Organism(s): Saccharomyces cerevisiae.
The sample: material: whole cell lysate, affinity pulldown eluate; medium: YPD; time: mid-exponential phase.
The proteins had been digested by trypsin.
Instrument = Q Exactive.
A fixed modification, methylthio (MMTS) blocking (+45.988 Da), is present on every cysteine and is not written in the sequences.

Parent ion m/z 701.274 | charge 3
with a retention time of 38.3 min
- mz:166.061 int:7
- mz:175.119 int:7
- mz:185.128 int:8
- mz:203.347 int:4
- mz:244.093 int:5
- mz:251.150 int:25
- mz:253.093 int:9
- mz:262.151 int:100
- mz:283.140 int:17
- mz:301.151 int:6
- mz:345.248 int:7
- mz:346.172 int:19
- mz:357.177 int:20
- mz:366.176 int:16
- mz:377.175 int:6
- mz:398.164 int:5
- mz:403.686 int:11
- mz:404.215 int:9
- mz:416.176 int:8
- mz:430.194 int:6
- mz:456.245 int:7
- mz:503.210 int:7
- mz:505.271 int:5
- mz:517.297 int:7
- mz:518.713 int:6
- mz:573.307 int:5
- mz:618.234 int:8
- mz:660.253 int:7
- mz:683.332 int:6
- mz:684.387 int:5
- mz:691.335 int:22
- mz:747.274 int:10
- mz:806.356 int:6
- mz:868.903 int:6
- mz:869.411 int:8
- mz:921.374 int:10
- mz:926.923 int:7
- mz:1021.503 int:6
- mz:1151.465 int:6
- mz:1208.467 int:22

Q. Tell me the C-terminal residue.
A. Arginine [R].

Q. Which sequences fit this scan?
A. N(deam)GKDSDEFGDDDDGEKDSR (firm)

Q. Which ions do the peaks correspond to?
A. 175.12 = y1, 262.15 = y2, 377.18 = y3, 505.27 = y4, 691.34 = y6, 346.17 = y6++, 806.36 = y7, 403.69 = y7++, 518.71 = y9++, 1208.47 = y11, 301.15 = b3, 416.18 = b4, 503.21 = b5, 618.23 = b6, 747.27 = b7, 283.14 = b3-H2O, 398.16 = b4-H2O, 430.19 = int(DGEK)